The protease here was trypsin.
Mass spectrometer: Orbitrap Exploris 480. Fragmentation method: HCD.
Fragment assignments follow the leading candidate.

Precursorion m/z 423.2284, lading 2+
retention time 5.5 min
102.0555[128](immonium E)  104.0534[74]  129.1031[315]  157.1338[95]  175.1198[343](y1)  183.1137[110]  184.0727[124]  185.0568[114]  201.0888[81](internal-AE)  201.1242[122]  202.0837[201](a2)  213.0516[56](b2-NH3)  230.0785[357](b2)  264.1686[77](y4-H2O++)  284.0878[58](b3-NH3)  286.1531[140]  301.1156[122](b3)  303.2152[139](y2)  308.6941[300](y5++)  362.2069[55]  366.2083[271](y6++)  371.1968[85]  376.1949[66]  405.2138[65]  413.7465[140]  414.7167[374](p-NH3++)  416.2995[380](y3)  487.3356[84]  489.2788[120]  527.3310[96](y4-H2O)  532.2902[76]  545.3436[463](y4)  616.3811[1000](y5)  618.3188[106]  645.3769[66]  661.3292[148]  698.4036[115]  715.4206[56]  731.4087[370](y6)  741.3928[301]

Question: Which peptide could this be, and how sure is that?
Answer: NDAELKR
Certainty: 99%
Competing matches: none